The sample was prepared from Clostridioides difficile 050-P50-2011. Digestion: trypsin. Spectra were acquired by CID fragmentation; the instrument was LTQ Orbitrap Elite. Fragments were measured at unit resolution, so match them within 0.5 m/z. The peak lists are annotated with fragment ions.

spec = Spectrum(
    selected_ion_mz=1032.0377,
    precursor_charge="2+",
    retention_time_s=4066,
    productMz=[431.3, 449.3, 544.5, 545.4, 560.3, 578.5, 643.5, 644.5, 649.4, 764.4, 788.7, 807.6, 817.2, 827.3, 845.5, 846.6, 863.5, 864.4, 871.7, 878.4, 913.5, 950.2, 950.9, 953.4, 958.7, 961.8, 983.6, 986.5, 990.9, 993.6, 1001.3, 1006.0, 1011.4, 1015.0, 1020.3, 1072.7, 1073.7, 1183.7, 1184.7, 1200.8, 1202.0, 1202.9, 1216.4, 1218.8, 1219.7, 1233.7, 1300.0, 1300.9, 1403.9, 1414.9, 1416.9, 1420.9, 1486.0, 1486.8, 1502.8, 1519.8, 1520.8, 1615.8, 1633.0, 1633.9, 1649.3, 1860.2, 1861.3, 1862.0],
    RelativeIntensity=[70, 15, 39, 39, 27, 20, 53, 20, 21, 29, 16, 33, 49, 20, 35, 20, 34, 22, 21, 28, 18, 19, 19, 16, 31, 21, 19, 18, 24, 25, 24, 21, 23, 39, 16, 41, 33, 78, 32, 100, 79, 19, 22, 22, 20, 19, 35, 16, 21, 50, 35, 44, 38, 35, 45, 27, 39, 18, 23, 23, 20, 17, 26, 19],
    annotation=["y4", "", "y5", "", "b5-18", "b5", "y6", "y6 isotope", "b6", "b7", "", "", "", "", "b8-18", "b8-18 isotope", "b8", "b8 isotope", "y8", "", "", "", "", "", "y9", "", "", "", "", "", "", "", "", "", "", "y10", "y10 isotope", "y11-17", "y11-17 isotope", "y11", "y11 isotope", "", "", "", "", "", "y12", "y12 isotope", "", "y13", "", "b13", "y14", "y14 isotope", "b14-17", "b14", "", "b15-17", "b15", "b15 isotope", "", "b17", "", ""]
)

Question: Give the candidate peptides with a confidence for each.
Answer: ALETYADVQNSDIVINLGK
Estimated probability: 99%

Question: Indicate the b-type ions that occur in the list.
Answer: b5, b6, b7, b8, b13, b14, b15 and b17.

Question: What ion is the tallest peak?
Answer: At m/z 1200.8: y11, corresponding to the last 11 residues (QNSDIVINLGK), charge 1+.

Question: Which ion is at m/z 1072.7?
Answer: m/z 1072.7 is due to y10, that is, the last 10 residues (NSDIVINLGK), charge 1+.

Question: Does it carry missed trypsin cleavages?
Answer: No site was missed.